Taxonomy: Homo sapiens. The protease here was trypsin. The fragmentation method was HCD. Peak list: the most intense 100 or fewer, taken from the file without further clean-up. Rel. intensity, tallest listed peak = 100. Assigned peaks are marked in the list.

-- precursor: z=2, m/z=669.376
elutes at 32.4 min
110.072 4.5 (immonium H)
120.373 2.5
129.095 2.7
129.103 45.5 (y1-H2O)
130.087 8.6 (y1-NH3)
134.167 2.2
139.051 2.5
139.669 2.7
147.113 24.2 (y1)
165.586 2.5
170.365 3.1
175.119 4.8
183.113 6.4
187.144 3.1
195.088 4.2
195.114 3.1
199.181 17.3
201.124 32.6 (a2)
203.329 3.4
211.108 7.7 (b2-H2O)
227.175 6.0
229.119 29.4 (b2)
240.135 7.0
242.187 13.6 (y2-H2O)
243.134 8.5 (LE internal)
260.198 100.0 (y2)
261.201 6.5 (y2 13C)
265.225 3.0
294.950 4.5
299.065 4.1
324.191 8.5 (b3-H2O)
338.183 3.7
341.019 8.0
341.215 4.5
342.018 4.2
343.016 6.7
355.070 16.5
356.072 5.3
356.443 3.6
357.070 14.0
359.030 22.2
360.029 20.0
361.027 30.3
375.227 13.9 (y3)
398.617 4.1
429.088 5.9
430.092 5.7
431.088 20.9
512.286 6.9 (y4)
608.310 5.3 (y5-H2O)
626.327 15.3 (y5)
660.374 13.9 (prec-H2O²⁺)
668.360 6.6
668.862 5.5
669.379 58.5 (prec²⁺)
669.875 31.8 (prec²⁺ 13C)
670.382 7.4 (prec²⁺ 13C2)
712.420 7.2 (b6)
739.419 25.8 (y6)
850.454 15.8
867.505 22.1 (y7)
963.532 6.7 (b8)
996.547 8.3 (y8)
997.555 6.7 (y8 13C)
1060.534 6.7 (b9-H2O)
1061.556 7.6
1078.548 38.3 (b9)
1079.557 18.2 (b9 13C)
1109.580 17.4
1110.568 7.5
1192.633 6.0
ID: EVLEKLNHDLK (99%)
Mods: none; Formula: C59H100N16O19; Matched intensity: 64%; From protein: Lariat debranching enzyme (DBR1, Q9UK59); Protein positions: 326-336; Stretches of unproven order: E1-V2